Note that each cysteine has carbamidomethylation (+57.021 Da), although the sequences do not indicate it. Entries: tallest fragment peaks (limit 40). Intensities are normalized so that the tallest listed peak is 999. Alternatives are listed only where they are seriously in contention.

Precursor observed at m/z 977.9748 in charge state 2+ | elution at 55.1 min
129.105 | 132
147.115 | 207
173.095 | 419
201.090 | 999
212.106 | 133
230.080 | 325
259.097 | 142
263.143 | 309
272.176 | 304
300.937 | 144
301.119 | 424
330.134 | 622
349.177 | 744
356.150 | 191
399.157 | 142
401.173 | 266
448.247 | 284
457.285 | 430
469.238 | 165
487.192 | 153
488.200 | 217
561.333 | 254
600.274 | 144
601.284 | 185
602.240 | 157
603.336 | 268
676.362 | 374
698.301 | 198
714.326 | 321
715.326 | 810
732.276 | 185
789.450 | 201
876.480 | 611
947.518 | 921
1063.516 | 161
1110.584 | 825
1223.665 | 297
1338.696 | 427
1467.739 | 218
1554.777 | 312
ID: AEEASEDLYASIDLVSDK
ID confidence: near certain, 99%
Other contenders: none found
Mods: none
Molecular formula: C83H131N19O35
Calculated monoisotopic mass: 1953.9055 Da
Mass error: +15.1 ppm
Protein: Ribosome hibernation promoting factor (raiA, A0A1D2KJE2)
Peak annotations:
129.105: y(1)-H2O
147.115: y(1)
173.095: a(2)
201.090: b(2)
259.097: int. EE
330.134: b(3)
349.177: y(3)
401.173: b(4)
448.247: y(4)
561.333: y(5)
603.336: y(11)-H2O^2
676.362: y(6)
732.276: b(7)
789.450: y(7)
876.480: y(8)
947.518: y(9)
1110.584: y(10)
1223.665: y(11)
1338.696: y(12)
1467.739: y(13)
1554.777: y(14)

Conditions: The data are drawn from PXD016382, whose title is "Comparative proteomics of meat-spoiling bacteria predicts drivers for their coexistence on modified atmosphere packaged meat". The sample: material: bacterial cells; medium: meat simulation medium; time: exponential growth phase. Proteolytic enzyme: trypsin. MS2 spectra: HCD, acquired on Q Exactive HF-X.